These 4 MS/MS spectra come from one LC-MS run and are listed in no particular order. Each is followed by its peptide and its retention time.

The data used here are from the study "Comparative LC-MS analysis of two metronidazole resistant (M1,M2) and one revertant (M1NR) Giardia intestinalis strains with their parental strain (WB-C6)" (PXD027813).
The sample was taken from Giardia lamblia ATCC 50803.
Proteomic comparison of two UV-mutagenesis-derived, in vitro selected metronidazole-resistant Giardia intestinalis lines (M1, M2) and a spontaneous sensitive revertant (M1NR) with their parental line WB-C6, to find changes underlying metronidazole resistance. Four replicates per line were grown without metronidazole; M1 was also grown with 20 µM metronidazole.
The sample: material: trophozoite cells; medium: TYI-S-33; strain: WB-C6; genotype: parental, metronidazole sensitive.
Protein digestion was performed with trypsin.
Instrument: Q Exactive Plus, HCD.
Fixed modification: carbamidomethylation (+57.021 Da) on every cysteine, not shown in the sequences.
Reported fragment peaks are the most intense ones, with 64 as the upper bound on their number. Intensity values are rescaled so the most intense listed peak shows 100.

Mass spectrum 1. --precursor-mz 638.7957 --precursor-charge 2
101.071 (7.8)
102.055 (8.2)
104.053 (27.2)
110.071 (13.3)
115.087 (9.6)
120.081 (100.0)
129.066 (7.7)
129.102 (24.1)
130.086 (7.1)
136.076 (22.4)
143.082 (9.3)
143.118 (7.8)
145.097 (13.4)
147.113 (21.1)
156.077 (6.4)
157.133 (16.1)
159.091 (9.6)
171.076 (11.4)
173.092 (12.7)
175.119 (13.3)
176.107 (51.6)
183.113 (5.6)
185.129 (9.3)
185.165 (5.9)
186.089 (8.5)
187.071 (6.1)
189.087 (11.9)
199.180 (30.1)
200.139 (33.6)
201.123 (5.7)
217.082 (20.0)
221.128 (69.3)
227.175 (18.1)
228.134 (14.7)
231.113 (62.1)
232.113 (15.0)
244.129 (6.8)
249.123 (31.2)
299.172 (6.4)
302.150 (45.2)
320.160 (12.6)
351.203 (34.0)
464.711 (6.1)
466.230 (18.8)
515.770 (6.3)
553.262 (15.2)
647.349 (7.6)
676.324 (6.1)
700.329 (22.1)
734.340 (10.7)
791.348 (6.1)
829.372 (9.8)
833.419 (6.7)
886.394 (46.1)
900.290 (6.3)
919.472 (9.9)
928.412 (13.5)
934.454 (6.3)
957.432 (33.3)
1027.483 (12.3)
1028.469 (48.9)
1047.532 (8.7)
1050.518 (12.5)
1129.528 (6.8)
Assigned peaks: y1 147.113 | y3 351.203 | y4 466.230 | y5 553.262 | y6 700.329 | y7 829.372 | y8 886.394 | y9 957.432 | y10 1028.469 | b2 249.123 | b3 320.160 | y1-18 129.102 | y1-17 130.086 | b2-18 231.113 | b3-18 302.150 | a2 221.128 | internal-AG-28 101.071 | internal-AA-28 115.087 | internal-AG 129.066 | internal-AA 143.082 | internal-TA-28 145.097 | internal-TA 173.092 | internal-GE 187.071 | internal-TAA 244.129 | E immonium 102.055 | F immonium 120.081
Possible sequences:
1. FTAAGEFSN[+0.9840]GFK - 99%
RT: 65.0 min

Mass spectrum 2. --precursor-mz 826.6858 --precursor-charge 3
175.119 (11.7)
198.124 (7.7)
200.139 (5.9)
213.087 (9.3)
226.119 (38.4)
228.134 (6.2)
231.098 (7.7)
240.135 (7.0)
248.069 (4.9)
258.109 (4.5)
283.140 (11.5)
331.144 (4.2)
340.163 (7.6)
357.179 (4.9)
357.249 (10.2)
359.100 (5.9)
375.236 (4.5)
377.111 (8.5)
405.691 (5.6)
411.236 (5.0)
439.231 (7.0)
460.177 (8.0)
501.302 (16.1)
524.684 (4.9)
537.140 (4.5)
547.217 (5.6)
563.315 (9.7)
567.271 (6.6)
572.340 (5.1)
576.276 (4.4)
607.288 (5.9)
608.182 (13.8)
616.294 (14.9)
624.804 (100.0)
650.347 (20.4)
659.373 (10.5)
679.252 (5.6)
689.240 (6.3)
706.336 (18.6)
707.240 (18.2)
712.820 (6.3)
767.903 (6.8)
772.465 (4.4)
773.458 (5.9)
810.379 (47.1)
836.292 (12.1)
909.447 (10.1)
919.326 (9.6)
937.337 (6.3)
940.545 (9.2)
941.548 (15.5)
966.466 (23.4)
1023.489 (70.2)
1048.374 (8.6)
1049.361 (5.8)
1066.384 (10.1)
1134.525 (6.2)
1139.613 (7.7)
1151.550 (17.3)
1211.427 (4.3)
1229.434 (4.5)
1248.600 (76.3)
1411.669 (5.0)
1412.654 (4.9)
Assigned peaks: y1 175.119 | y3 375.236 | y5 563.315 | y6 650.347 | y7 810.379 | y7^2 405.691 | y8 909.447 | y9 966.466 | b2 248.069 | b3 377.111 | b4 537.140 | b5 608.182 | b3-18 359.100 | internal-PQN 340.163
Possible sequences:
1. CSECATATEYPQNGVCSSTTVR - 99%
RT: 52.8 min

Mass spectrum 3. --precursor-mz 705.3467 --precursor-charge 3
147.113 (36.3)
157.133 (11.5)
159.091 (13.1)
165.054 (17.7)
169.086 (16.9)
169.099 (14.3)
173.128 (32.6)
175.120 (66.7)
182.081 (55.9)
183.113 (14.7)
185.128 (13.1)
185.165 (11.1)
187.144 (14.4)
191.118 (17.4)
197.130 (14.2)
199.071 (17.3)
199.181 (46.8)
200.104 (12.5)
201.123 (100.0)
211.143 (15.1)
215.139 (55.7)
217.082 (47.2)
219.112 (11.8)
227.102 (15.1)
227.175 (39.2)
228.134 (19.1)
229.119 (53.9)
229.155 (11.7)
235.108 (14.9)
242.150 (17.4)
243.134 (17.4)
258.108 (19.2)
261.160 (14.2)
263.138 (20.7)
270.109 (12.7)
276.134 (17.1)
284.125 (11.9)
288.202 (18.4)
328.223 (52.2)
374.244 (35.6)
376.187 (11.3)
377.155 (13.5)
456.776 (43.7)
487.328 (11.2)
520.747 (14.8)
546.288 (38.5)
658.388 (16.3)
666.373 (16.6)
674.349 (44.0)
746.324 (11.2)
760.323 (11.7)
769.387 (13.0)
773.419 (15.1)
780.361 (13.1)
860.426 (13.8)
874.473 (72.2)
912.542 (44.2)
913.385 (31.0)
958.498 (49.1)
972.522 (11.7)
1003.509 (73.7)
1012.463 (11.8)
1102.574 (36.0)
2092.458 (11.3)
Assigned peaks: y1 175.120 | y2 288.202 | y4 546.288 | y5 674.349 | y7 874.473 | y8 1003.509 | y9 1102.574 | b2 217.082 | b9 913.385 | b10 1012.463 | b2-18 199.071 | b3-18 270.109 | internal-DPA 284.125
Possible sequences:
1. N[+0.9840]TANDIDPAVVESLQEELR - 95%
RT: 100.8 min

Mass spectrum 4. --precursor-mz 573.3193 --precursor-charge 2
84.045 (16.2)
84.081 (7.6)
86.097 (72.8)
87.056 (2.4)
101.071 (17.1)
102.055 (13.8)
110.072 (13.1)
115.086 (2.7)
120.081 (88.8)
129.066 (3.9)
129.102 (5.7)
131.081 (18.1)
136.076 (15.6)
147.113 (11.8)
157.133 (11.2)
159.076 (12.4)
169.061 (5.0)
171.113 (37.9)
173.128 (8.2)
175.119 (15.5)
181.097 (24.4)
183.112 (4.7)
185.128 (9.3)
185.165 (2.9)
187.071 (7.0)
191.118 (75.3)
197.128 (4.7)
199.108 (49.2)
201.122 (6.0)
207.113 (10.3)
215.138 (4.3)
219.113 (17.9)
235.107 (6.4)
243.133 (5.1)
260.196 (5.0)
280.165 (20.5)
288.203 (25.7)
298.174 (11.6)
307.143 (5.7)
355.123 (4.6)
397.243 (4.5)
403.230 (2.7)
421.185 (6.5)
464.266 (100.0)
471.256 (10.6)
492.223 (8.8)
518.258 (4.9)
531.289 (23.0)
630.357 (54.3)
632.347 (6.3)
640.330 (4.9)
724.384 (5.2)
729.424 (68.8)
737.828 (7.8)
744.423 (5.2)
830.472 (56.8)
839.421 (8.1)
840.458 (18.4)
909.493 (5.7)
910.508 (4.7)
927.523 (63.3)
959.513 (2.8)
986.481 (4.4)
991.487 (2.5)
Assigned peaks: y1 175.119 | y2 288.203 | y4 531.289 | y5 630.357 | y6 729.424 | y7 830.472 | y8 927.523 | y8^2 464.266 | b2 219.113 | a2 191.118 | internal-PT-28 171.113 | internal-TV-28 173.128 | internal-PT-18 181.097 | internal-TV-18 183.112 | internal-PT 199.108 | internal-TV 201.122 | internal-EI-28 215.138 | internal-EI 243.133 | internal-PTV-18 280.165 | internal-PTV 298.174 | internal-PTVV 397.243 | internal-PTVVNE 640.330 | E-18 immonium 84.045 | L/I immonium 86.097 | N immonium 87.056 | E immonium 102.055 | F immonium 120.081
Possible sequences:
1. AFPTVVNEIR - 99%
RT: 64.5 min